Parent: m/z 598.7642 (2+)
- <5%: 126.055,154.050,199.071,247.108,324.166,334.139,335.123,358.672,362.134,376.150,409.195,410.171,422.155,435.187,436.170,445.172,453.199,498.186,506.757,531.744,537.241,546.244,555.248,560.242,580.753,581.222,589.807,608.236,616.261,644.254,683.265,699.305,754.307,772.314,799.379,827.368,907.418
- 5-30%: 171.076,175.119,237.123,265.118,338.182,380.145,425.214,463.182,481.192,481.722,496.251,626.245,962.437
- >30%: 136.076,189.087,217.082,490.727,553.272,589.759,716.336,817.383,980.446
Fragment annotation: {"immonium Y": 136.076, "y1": 175.119, "a2": 189.087, "b2-H2O": 199.071, "b2": 217.082, "int(YT-CO)": 237.123, "int(YT-H2O)": 247.108, "int(YT)": 265.118, "y2": 338.182, "y6++": 358.672, "b3-H2O": 362.134, "b3": 380.145, "y7++": 409.195, "y3": 425.214, "a4": 453.199, "b4-H2O": 463.182, "b4": 481.192, "y8-H2O++": 481.722, "y8++": 490.727, "y4": 496.251, "y9-H2O++": 546.244, "y5": 553.272, "y9++": 555.248, "prec-H2O++": 589.759, "a5": 616.261, "b5-H2O": 626.245, "b5": 644.254, "b6-H2O": 683.265, "y6-NH3": 699.305, "y6": 716.336, "b7-H2O": 754.307, "b7": 772.314, "y7-H2O": 799.379, "y7": 817.383, "y8-H2O": 962.437, "y8": 980.446}
Ranking:
1. SEYTYGASYR | 0.99
Mods: none | Formula: C53H73N13O19 | Matched intensity: 94% | Bond coverage: 9 of 9

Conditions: These are HCD spectra. Source: synthetic peptides.